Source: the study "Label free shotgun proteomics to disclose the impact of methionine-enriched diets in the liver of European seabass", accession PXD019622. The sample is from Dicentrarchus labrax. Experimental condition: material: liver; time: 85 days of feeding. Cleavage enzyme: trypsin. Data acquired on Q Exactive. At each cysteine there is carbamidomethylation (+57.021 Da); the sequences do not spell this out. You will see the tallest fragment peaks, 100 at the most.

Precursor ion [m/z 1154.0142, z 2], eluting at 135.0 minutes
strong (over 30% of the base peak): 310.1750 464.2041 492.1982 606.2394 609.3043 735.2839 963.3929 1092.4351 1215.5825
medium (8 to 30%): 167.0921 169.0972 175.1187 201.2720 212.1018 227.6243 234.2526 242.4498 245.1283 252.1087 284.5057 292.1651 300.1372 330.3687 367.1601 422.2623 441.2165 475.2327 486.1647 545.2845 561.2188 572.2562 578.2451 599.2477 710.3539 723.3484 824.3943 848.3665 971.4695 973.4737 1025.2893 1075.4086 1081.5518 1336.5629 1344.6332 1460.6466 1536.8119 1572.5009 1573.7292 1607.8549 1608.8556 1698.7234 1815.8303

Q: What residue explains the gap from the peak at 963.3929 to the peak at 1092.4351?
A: The match is glutamate (E): gap 129.0422, residue mass 129.0426.

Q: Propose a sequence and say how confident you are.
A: {"[Gln->pyro-Glu]-QWGHNELDEPFFTNPAMYK": "firm"}

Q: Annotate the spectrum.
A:
- 310.1750: y(2)
- 441.2165: y(3)
- 609.3043: y(5)
- 723.3484: y(6)
- 824.3943: y(7)
- 971.4695: y(8)
- 1215.5825: y(10)
- 1344.6332: y(11)
- 1815.8303: y(15)
- 492.1982: b(4)
- 606.2394: b(5)
- 735.2839: b(6)
- 848.3665: b(7)
- 963.3929: b(8)
- 1092.4351: b(9)
- 1336.5629: b(11)
- 1698.7234: b(14)
- 292.1651: y(2)-H2O
- 1075.4086: b(9)-NH3
- 464.2041: a(4)
- 578.2451: a(5)
- 169.0972: int PA
- 212.1018: int NP
- 245.1283: int PF
- 252.1087: int HN
- 300.1372: int PAM

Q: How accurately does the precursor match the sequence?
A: Taking 1154.0124 as the calculated m/z, the error equals +1.6 ppm.